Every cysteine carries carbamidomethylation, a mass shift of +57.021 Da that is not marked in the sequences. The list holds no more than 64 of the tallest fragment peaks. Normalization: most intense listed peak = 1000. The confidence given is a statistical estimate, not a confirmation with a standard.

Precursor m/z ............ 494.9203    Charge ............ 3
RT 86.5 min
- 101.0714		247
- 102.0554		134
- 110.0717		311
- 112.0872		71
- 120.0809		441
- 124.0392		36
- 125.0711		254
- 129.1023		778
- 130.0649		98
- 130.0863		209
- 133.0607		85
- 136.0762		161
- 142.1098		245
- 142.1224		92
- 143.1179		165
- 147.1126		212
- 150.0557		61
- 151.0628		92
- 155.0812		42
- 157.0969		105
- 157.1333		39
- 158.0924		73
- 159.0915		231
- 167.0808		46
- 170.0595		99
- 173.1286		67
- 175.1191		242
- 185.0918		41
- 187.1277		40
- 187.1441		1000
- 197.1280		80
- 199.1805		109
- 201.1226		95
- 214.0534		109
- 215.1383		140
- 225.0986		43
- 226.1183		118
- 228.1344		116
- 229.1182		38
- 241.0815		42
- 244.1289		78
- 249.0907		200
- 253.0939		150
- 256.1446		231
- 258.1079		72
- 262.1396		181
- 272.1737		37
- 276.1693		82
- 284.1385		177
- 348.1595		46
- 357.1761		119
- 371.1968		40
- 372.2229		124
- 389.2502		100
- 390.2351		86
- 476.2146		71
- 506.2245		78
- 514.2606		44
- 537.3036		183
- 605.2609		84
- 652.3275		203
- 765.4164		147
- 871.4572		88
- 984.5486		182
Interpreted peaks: y1 = 147.1126 | y2 = 262.1396 | y3 = 390.2351 | y4 = 537.3036 | y5 = 652.3275 | y6 = 765.4164 | b2 = 249.0907 | b3 = 348.1595 | b4 = 476.2146 | b5 = 605.2609 | y1-H2O = 129.1023 | y1-NH3 = 130.0863 | y2-H2O = 244.1289 | y3-H2O = 372.2229 | b2-CH4SO = 185.0918 | internal-VQE = 357.1761 | internal-DFKD = 506.2245 | imm Q = 101.0714 | imm E = 102.0554 | imm F = 120.0809
Call: TM[+15.9949]VQELLDFKDK
Confidence: 0.99
Chemical formula: C65H107N15O22S; Calculated mass: 1481.7436 Da; Share of listed intensity explained: 39%; Cleavages seen: 10 of 11; Protein: Cullin-4B (CUL4B, Q13620); Location: 514-525; Precursor neutral mass: 1481.739 Da

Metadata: The sample was obtained from Homo sapiens. Conditions of this sample: strain: HUVEC (primary human umbilical vein endothelial cells); material: endothelial cells; extract: cytoplasmic protein fraction; treatment: untreated control; method: Q Exactive, data-dependent acquisition, label-free. The digest was prepared with trypsin. Fragmentation by HCD.